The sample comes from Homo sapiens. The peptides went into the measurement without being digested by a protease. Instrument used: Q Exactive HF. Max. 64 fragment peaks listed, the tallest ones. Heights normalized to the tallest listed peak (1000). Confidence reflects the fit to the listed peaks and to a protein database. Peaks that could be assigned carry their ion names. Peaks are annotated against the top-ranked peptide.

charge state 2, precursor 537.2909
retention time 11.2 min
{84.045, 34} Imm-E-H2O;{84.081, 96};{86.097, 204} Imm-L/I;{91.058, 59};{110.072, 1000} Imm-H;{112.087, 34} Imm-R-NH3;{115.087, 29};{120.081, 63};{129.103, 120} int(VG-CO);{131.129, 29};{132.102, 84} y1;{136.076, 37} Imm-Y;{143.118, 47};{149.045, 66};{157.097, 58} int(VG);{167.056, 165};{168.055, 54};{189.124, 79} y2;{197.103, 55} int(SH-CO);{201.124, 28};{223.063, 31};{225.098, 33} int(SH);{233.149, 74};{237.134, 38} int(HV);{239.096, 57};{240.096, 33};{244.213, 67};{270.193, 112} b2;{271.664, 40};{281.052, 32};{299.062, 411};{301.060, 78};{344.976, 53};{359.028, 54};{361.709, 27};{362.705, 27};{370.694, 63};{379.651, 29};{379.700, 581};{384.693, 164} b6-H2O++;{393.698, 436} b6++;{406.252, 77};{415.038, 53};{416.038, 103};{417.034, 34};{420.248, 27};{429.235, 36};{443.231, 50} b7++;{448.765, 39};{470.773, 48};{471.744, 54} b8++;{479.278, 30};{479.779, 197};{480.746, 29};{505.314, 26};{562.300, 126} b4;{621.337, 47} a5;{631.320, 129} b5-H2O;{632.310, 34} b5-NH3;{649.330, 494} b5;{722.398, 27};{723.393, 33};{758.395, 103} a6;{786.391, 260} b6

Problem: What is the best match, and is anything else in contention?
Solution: {"RIYESHVGI": "98%"}

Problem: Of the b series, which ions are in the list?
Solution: b2, b4, b5, b6, b7 and b8.

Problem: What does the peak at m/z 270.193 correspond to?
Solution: The identity of the m/z 270.193 peak is b2: the first 2 residues (RI), charge 1+.